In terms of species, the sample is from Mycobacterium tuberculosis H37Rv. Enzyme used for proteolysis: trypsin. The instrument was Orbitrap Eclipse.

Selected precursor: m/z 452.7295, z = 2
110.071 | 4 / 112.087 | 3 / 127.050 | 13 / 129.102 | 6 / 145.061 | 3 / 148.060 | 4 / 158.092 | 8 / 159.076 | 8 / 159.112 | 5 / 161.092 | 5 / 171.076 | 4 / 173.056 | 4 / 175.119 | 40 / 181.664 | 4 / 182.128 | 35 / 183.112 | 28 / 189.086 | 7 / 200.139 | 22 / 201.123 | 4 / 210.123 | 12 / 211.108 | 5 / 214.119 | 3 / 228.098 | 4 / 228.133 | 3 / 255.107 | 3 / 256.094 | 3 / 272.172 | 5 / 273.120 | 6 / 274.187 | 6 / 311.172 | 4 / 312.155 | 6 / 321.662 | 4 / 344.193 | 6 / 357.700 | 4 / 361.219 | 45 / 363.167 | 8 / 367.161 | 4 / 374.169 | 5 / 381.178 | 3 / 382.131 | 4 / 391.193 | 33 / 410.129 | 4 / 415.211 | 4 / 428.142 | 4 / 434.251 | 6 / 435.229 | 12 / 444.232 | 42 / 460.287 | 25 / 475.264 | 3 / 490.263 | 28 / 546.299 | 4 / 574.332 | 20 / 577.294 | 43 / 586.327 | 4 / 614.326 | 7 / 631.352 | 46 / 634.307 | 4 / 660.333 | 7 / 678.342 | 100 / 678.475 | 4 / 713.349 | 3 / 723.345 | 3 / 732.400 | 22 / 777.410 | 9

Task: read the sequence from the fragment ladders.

The 2+ precursor ion, m/z 452.7295, has neutral mass 903.444 Da.

From a start of water plus a proton (19.018), the y ions read from the C-terminal end:
y1 175.119: +156.101 = R
y2 274.187: +99.068 = V
y3 361.219: +87.032 = S
y4 460.287: +99.068 = V
y5 574.332: +114.045 = N
y6 631.352: +57.020 = G
y7 732.400: +101.048 = T
Taking the last y ion from MH+ leaves 172.05 = a gap, perhaps D + G

Combined: <172.05>TGNVSVR. These steps give only the mass of each gap.

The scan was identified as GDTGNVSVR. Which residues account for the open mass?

Gap 172.05 -> GD (172.048)
Total: 903.441 Da calculated, 903.444 Da from the precursor.

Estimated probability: 99%
What each peak is:
mz,ion
112.087,imm. R-17
145.061,a2
158.092,y1-17
173.056,b2
175.119,y1
255.107,TGN-18 internal
256.094,b3-18
273.120,TGN internal
274.187,y2
344.193,y3-17
357.700,y7-18^2
361.219,y3
415.211,y8-18^2
428.142,b5-17
460.287,y4
574.332,y5
614.326,y6-17
631.352,y6
732.400,y7
Another precursor seems to contribute: QVTSVTDR, 2+, precursor 453.24. Ions: b2 228.133, y3 391.193, y4 490.263, y5 577.294, y6 678.342, y7 777.410